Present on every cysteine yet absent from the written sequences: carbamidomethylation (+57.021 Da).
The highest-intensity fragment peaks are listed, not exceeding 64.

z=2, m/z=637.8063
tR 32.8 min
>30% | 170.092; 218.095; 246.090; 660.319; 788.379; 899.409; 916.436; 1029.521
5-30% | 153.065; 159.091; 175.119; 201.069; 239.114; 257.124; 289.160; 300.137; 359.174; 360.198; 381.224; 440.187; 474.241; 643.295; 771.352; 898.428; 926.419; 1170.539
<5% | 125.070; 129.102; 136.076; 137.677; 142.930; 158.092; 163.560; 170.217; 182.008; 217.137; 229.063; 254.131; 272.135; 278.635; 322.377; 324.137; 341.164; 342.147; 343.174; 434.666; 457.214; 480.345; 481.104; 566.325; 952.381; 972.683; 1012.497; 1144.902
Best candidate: NMIQQWNANR [99%]
Modifications: none; Precursor error: -0.4 ppm; Explained intensity: 73%; Backbone bonds with an ion: 8 of 9; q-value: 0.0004; Measured neutral mass: 1273.598 Da; Order taken from the database: N1-M2
Assigned peaks:
158.092  y1-17
159.091  imm(W)
175.119  y1
218.095  a2
229.063  b2-17
246.090  b2
257.124  int. QQ
272.135  y2-17
289.160  y2
341.164  b3-18
342.147  b3-17
343.174  y3-17
359.174  b3
360.198  y3
457.214  y4-17
474.241  y4
643.295  y5-17
660.319  y5
771.352  y6-17
788.379  y6
899.409  y7-17
916.436  y7
1012.497  y8-17
1029.521  y8

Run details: Enzyme used for proteolysis: trypsin. The instrument in this experiment was Orbitrap Fusion.